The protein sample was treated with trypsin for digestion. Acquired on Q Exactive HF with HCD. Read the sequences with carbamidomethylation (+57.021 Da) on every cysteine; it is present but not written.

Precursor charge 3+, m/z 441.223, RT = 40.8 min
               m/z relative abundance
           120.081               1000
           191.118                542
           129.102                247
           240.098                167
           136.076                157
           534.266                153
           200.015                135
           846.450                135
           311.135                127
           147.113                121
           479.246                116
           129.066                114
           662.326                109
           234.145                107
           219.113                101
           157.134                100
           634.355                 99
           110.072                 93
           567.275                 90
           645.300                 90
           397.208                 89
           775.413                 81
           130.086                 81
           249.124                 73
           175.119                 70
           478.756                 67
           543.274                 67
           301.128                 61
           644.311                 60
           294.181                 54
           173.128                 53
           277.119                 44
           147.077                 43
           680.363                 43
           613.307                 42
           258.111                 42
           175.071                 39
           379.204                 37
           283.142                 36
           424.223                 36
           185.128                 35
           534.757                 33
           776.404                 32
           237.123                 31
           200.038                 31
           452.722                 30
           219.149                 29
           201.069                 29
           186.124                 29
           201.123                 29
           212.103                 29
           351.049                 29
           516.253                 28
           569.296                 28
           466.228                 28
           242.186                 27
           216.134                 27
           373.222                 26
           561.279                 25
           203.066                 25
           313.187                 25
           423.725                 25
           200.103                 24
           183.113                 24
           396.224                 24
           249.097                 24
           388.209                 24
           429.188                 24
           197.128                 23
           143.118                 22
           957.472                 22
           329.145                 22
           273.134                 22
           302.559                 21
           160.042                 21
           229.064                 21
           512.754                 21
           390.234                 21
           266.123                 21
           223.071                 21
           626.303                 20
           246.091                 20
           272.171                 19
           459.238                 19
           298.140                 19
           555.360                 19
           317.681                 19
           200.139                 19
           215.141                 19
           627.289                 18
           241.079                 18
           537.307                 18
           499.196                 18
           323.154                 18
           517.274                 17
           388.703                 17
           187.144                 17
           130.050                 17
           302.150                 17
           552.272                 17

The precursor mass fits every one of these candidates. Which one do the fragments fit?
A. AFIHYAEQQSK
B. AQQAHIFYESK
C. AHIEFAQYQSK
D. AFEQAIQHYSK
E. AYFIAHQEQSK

Answer: D

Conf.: high, 99%
Marked peaks: imm. F 120.081, a2+ 191.118, y1-H2O+ 129.102, EQ-H2O internal 240.098, imm. Y 136.076, y4+ 534.266, y7+ 846.450, EQA-H2O internal 311.135, y1+ 147.113, y8-NH3++ 479.246, y5+ 662.326, y2+ 234.145, b2+ 219.113, AI-CO internal 157.134, imm. H 110.072, y5-NH3+ 645.300, y3+ 397.208, y6+ 775.413, y1-NH3+ 130.086, FE-CO internal 249.124, y8-H2O++ 478.756, y9-H2O++ 543.274, HY internal 301.128, y5-H2O+ 644.311, FE internal 277.119, EQ internal 258.111, AI internal 185.128, y4-H2O+ 516.253, y2-H2O+ 216.134, QAI internal 313.187, y7++ 423.725, QA internal 200.103, y6++ 388.209, QHY internal 429.188, y8-NH3+ 957.472, EQA internal 329.145, HY-CO internal 273.134, QH internal 266.123, y5-NH3++ 323.154, y9++ 552.272